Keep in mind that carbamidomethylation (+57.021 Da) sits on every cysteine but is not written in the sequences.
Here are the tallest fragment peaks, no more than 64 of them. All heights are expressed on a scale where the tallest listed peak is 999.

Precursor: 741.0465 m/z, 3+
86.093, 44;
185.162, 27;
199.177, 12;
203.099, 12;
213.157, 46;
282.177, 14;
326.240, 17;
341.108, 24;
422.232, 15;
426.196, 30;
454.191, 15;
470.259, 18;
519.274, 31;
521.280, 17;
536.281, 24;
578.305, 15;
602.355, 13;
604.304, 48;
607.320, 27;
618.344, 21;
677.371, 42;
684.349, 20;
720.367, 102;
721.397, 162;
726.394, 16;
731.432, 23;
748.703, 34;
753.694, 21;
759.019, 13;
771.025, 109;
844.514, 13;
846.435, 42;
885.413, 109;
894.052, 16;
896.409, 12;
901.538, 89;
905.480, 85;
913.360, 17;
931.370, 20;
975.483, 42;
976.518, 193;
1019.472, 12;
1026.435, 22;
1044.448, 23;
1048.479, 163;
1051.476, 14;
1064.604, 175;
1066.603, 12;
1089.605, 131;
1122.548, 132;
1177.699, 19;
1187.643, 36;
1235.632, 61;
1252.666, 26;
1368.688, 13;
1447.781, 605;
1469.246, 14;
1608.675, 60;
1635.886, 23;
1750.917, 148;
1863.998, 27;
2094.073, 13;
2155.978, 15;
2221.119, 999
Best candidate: QGGDIDDTELIYGIIVDKEK
Reliability: near certain
Formula: C97H157N23O36 | Calculated mass: 2220.1162 Da | Precursor mass error: +0.7 ppm | Matched intensity: 38% | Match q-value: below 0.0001 | Observed mass: 2220.118 Da | Residues the ladder does not order: Q1-D4, D7-E9, D17-K20
Fragment ions: 341.108 b(4)-NH3, 454.191 b(5)-NH3, 519.274 y(4), 618.344 y(5), 731.432 y(6), 844.514 y(7), 901.538 y(8), 913.360 b(9)-H2O, 931.370 b(9), 1026.435 b(10)-H2O, 1044.448 b(10), 1064.604 y(9), 1177.699 y(10), 1635.886 y(14), 1750.917 y(15), 1863.998 y(16), 2221.119 prec

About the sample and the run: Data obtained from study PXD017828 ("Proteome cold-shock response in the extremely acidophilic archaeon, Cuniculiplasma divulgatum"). Species of origin: Cuniculiplasma divulgatum. Sample details: strain: S5 (JCM 30642T); material: cells; medium: modified DSMZ medium 88. The protein sample was treated with trypsin for digestion.